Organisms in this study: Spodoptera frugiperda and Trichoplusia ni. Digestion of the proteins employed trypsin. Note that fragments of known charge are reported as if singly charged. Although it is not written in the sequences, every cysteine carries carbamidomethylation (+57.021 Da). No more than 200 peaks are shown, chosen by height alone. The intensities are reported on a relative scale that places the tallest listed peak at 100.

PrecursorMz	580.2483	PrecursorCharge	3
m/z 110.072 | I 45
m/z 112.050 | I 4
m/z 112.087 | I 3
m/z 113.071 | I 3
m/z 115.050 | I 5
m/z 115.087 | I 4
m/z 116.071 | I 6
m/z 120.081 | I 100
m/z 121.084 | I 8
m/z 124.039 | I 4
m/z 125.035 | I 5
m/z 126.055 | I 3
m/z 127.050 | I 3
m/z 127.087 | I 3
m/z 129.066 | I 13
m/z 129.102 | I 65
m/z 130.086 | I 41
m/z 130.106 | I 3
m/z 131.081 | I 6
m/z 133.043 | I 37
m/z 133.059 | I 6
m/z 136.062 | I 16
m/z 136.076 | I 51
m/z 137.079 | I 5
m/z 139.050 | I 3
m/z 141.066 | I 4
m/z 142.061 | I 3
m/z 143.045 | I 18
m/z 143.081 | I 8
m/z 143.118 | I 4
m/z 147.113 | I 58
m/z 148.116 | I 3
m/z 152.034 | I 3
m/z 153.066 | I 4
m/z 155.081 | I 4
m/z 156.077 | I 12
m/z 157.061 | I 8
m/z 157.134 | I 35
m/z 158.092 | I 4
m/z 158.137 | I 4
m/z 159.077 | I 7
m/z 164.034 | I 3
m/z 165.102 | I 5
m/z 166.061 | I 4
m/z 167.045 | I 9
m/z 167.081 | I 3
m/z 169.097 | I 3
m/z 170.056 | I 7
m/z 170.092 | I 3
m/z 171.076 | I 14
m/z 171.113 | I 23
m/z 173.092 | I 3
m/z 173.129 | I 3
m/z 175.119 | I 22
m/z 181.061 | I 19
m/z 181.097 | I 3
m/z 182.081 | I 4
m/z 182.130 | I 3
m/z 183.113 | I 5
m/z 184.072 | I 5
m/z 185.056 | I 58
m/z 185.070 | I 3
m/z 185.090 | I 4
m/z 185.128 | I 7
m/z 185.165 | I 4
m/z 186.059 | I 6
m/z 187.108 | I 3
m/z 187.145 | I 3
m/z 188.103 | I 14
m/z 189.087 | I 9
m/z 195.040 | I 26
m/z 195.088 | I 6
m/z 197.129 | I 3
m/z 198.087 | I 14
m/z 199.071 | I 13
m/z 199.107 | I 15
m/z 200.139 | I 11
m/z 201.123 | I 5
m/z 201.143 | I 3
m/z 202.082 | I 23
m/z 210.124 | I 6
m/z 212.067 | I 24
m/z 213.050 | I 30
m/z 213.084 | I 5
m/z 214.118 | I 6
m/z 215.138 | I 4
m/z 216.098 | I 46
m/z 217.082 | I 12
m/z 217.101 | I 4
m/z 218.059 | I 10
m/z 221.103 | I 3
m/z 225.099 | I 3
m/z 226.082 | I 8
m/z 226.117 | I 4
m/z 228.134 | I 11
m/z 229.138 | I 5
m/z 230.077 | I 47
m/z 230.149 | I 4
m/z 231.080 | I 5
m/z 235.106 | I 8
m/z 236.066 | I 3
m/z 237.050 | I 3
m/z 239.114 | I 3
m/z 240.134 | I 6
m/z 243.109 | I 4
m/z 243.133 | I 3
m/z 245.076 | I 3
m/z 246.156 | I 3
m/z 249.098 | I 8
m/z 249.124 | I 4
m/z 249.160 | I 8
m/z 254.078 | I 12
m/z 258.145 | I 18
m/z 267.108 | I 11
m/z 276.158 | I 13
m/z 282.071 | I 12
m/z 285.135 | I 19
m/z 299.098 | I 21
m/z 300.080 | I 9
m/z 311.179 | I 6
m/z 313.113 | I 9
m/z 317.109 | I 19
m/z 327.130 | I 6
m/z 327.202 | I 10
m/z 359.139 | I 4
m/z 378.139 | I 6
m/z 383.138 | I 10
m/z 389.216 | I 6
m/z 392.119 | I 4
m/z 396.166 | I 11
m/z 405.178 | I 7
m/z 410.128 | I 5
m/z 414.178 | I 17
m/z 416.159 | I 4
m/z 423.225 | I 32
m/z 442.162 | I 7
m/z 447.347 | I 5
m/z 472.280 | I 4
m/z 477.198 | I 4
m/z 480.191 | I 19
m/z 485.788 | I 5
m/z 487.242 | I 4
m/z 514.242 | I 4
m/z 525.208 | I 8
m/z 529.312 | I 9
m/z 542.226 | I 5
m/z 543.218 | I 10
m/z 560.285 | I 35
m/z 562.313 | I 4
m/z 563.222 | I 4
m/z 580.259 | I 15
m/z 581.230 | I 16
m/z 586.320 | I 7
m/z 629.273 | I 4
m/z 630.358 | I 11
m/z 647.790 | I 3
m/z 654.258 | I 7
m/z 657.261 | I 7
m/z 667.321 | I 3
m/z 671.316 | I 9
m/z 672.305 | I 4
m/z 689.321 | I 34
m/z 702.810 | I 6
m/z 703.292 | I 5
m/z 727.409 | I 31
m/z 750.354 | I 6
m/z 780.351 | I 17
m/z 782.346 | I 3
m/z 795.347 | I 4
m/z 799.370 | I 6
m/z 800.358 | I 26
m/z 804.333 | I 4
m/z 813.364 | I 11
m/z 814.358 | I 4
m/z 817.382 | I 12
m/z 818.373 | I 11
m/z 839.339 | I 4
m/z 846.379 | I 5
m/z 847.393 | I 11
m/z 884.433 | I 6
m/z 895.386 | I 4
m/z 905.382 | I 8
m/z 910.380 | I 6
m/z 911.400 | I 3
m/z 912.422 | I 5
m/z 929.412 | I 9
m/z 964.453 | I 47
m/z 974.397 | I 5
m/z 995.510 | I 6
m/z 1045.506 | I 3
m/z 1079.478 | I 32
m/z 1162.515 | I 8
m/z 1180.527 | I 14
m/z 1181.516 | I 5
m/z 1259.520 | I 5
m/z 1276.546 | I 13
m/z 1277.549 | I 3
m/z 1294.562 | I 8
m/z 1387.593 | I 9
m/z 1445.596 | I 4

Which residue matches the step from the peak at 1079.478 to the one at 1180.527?
Gap 101.049: threonine (T), residue mass 101.048.

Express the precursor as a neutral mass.
1737.723 Da = 3 × (m/z − 1.00728).

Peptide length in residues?
Length: 14 residues.

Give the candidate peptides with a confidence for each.
- DNSQNTDFQEHFEK - 99%

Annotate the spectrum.
mz,ion
147.113,y1
276.158,y2
423.225,y3
560.285,y4
689.321,y5
817.382,y6
964.453,y7
1079.478,y8
1180.527,y9
1294.562,y10
647.790,y10²⁺
230.077,b2
317.109,b3
129.102,y1-H2O
130.086,y1-NH3
258.145,y2-H2O
671.316,y5-H2O
672.305,y5-NH3
799.370,y6-H2O
800.358,y6-NH3
1162.515,y9-H2O
1276.546,y10-H2O
702.810,y11-H2O²⁺
212.067,b2-H2O
213.050,b2-NH3
299.098,b3-H2O
300.080,b3-NH3
202.082,a2
188.103,SQ-CO internal
189.087,TD-CO internal
198.087,SQ-H2O internal
199.071,TD-H2O internal
216.098,SQ internal
217.082,TD internal
239.114,EH-CO internal
243.109,QN internal
249.098,EH-H2O internal
267.108,EH internal
285.135,HF internal
396.166,EHF-H2O internal
405.178,FQE internal
414.178,EHF internal
543.218,EHFE internal
110.072,immonium H
120.081,immonium F
121.084,immonium F M+1
130.106,y1-H2O M+1
148.116,y1 M+1
217.101,SQ internal M+1
231.080,b2 M+1
1277.549,y10-H2O M+1

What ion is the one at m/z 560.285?
At m/z 560.285 the ion is y4, which denotes the last 4 residues (HFEK), charge 1+.

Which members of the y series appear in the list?
y1, y2, y3, y4, y5, y6, y7, y8, y9 and y10.

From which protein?
[histone H3]-lysine(36) N-trimethyltransferase (LOC118273203, A0A9R0ENN2, Spodoptera frugiperda), residues 292 to 305 (other genes whose proteins hold it: 1).